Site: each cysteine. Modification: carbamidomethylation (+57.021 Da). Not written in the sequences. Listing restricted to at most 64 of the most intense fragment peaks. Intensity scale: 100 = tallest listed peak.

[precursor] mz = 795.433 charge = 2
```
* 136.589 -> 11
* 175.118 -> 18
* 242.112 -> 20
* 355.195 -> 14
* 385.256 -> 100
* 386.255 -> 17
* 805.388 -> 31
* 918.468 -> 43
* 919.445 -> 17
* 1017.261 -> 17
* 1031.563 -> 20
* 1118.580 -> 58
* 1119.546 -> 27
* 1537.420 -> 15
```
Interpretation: LTSAVSILSSMDPIR
Assignment confidence: 90%
PTMs: none; Elemental formula: C68H120N18O23S; Calculated monoisotopic mass: 1588.8494 Da; Matched intensity: 70%; Protein match: Luciferase-like domain-containing protein (SPD_0249, A0A0H2ZLN3); Protein positions: 77-91; Residues whose order the peaks leave open: L1-V5, S9-D12, P13-I14
Peaks accounted for: 175.118 (y1), 355.195 (b4-H2O), 385.256 (y3), 805.388 (y7), 918.468 (y8), 1031.563 (y9), 1118.580 (y10)

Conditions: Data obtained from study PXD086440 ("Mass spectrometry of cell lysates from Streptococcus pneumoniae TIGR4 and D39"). Species listed for the study: Streptococcus pneumoniae TIGR4 and Streptococcus pneumoniae D39. Digestion of the proteins employed trypsin. These spectra were measured on Q Exactive HF.